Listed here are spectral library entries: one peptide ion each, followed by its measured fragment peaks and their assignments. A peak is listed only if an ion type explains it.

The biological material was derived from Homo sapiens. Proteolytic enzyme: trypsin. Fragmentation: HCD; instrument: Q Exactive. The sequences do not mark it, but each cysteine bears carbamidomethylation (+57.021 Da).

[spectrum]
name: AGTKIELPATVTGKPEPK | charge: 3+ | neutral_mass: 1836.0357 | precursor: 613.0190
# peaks
ion at 101.071, 64 "a2+"
ion at 129.102, 999 "y1-H2O+"
ion at 130.086, 175 "y1-NH3+"
ion at 147.112, 373 "y1+"
ion at 226.154, 76 "y2-H2O+"
ion at 227.121, 61 "y4-NH3++"
ion at 244.165, 577 "y2+"
ion at 378.716, 63 "y7++"
ion at 405.737, 112 "b8++"
ion at 453.281, 56 "b5-H2O+"
ion at 470.261, 377 "y4+"
ion at 471.293, 68 "b5+"
ion at 482.778, 57 "b10-H2O++"
ion at 553.814, 57 "y11-H2O++"
ion at 562.816, 149 "y11++"
ion at 600.333, 194 "b6+"
ion at 655.375, 404 "y6+"
ion at 695.406, 58 "b7-H2O+"
ion at 713.418, 782 "b7+"
ion at 756.423, 765 "y7+"
ion at 855.492, 277 "y8+"
ion at 881.509, 233 "b9+"
ion at 956.540, 265 "y9+"
ion at 964.543, 167 "b10-H2O+"
ion at 982.551, 204 "b10+"
ion at 1124.623, 161 "y11+"
Est. probability: 99%

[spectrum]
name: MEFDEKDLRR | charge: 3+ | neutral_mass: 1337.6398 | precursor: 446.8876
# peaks
ion at 102.055, 40 "imm(E)"
ion at 104.053, 467 "imm(M)"
ion at 112.087, 46 "imm(R-NH3)"
ion at 120.081, 167 "imm(F)"
ion at 157.108, 21 "y1-H2O+"
ion at 158.093, 13 "y1-NH3+"
ion at 175.119, 270 "y1+"
ion at 214.142, 20 "y3-NH3++"
ion at 222.656, 495 "y3++"
ion at 233.095, 386 "a2+"
ion at 235.107, 19 "int(FD-CO)"
ion at 240.134, 48 "int(EK-H2O)"
ion at 245.076, 23 "int(DE)"
ion at 258.145, 33 "int(EK)"
ion at 261.090, 154 "b2+"
ion at 263.102, 51 "int(FD)"
ion at 270.192, 17 "int(LR)"
ion at 280.169, 28 "y4++"
ion at 335.703, 20 "y5-NH3++"
ion at 344.217, 141 "y5++"
ion at 355.161, 23 "int(DEK-H2O)"
ion at 373.171, 28 "int(DEK)"
ion at 374.134, 24 "int(EFD-H2O)"
ion at 392.145, 27 "int(EFD)"
ion at 399.732, 96 "y6-H2O++"
ion at 400.227, 51 "y6-NH3++"
ion at 408.737, 545 "y6++"
ion at 427.277, 42 "y3-NH3+"
ion at 444.304, 121 "y3+"
ion at 457.738, 53 "y7-NH3++"
ion at 466.251, 231 "y7++"
ion at 488.199, 28 "int(DEKD)"
ion at 530.781, 52 "y8-H2O++"
ion at 531.273, 103 "y8-NH3++"
ion at 539.785, 999 "y8++"
ion at 542.304, 64 "y4-NH3+"
ion at 559.330, 36 "y4+"
ion at 595.301, 295 "y9-H2O++"
ion at 604.306, 770 "y9++"
ion at 670.398, 37 "y5-NH3+"
ion at 799.439, 22 "y6-NH3+"
ion at 895.349, 26 "b7+"
ion at 914.468, 37 "y7-NH3+"
Est. probability: 99%

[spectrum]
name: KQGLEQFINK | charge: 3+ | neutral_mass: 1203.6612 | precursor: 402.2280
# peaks
ion at 101.071, 274 "imm(Q)"
ion at 101.108, 41 "a1+"
ion at 102.055, 442 "imm(E)"
ion at 120.081, 731 "b2-H2O++"
ion at 129.102, 961 "y1-H2O+"
ion at 130.086, 173 "y1-NH3+"
ion at 143.118, 101 "int(GL-CO)"
ion at 147.113, 314 "y1+"
ion at 171.113, 45 "int(GL)"
ion at 186.087, 55 "int(QG)"
ion at 200.139, 132 "int(IN-CO)"
ion at 228.134, 100 "int(IN)"
ion at 239.150, 100 "b2-H2O+"
ion at 240.097, 105 "int(EQ-H2O)"
ion at 240.134, 142 "b2-NH3+"
ion at 243.145, 82 "y2-H2O+"
ion at 244.129, 254 "y2-NH3+"
ion at 248.139, 32 "int(QF-CO)"
ion at 257.161, 109 "b2+"
ion at 258.108, 34 "int(EQ)"
ion at 261.156, 999 "y2+"
ion at 270.144, 31 "b5-NH3++"
ion at 276.134, 34 "int(QF)"
ion at 282.144, 35 "int(GLE-H2O)"
ion at 296.171, 35 "b3-H2O+"
ion at 297.156, 155 "b3-NH3+"
ion at 299.171, 180 "int(QGL)"
ion at 300.154, 34 "int(GLE)"
ion at 314.182, 238 "b3+"
ion at 357.213, 45 "y3-NH3+"
ion at 374.239, 466 "y3+"
ion at 375.203, 57 "int(FIN)"
ion at 399.271, 59 "a4+"
ion at 410.239, 216 "b4-NH3+"
ion at 427.266, 446 "b4+"
ion at 428.214, 80 "int(QGLE)"
ion at 521.274, 31 "b9-NH3++"
ion at 521.308, 509 "y4+"
ion at 528.312, 50 "a5+"
ion at 538.299, 65 "b5-H2O+"
ion at 539.279, 60 "b5-NH3+"
ion at 556.308, 305 "b5+"
ion at 632.339, 277 "y5-NH3+"
ion at 649.370, 92 "y5+"
ion at 666.357, 34 "b6-H2O+"
ion at 667.339, 57 "b6-NH3+"
ion at 684.363, 129 "b6+"
ion at 831.434, 42 "b7+"
Est. probability: 99%

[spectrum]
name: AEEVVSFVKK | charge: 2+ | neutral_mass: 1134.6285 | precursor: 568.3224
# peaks
ion at 102.055, 222 "imm(E)"
ion at 120.081, 57 "imm(F)"
ion at 129.102, 340 "y1-H2O+"
ion at 130.086, 70 "y1-NH3+"
ion at 147.113, 141 "y1+"
ion at 171.149, 21 "int(VV-CO)"
ion at 173.092, 861 "a2+"
ion at 199.144, 19 "int(VV)"
ion at 201.087, 999 "b2+"
ion at 201.123, 133 "int(EV-CO)"
ion at 207.113, 15 "int(SF-CO)"
ion at 211.107, 27 "int(EV-H2O)"
ion at 228.171, 87 "int(VK)"
ion at 229.118, 72 "int(EV)"
ion at 231.098, 25 "int(EE-CO)"
ion at 235.108, 72 "int(SF)"
ion at 241.082, 34 "int(EE-H2O)"
ion at 257.197, 54 "y2-H2O+"
ion at 258.181, 15 "y2-NH3+"
ion at 259.092, 82 "int(EE)"
ion at 275.208, 286 "y2+"
ion at 286.176, 15 "int(VVS)"
ion at 302.134, 20 "a3+"
ion at 310.177, 25 "int(EVV-H2O)"
ion at 312.119, 26 "b3-H2O+"
ion at 316.165, 95 "int(VSF-H2O)"
ion at 328.186, 32 "int(EVV)"
ion at 330.129, 480 "b3+"
ion at 334.176, 141 "int(VSF)"
ion at 340.150, 51 "int(EEV-H2O)"
ion at 354.225, 28 "y6++"
ion at 358.161, 38 "int(EEV)"
ion at 374.276, 119 "y3+"
ion at 401.203, 72 "a4+"
ion at 403.762, 28 "y7++"
ion at 411.186, 15 "b4-H2O+"
ion at 429.198, 121 "b4+"
ion at 433.244, 111 "int(VVSF)"
ion at 459.276, 134 "y8-H2O++"
ion at 462.272, 14 "int(SFVK)"
ion at 468.281, 39 "y8++"
ion at 504.318, 16 "y4-NH3+"
ion at 521.344, 114 "y4+"
ion at 523.797, 97 "y9-H2O++"
ion at 528.265, 21 "b5+"
ion at 532.802, 32 "y9++"
ion at 590.365, 22 "y5-H2O+"
ion at 608.375, 526 "y5+"
ion at 689.432, 34 "y6-H2O+"
ion at 707.444, 726 "y6+"
ion at 744.357, 13 "b7-H2O+"
ion at 788.500, 18 "y7-H2O+"
ion at 806.512, 464 "y7+"
ion at 917.544, 115 "y8-H2O+"
ion at 935.555, 646 "y8+"
ion at 1046.586, 33 "y9-H2O+"
ion at 1064.598, 42 "y9+"
Est. probability: 99%

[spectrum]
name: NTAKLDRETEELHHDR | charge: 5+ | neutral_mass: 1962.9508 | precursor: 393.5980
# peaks
ion at 102.055, 254 "imm(E)"
ion at 110.071, 999 "imm(H)"
ion at 112.087, 42 "imm(R-NH3)"
ion at 175.119, 393 "y1+"
ion at 214.106, 283 "y3++"
ion at 223.155, 34 "int(LH-CO)"
ion at 251.150, 130 "int(LH)"
ion at 282.635, 377 "y4++"
ion at 290.146, 182 "y2+"
ion at 339.179, 182 "y5++"
ion at 391.215, 68 "b7-H2O++"
ion at 403.699, 123 "y6++"
ion at 427.204, 611 "y3+"
ion at 441.213, 65 "y10+++"
ion at 459.214, 98 "y7-H2O++"
ion at 479.555, 186 "y11+++"
ion at 517.249, 401 "y12+++"
ion at 559.948, 138 "y13+++"
ion at 564.263, 193 "y4+"
ion at 583.626, 48 "y14+++"
ion at 677.349, 36 "y5+"
ion at 775.372, 59 "y12++"
Est. probability: 99%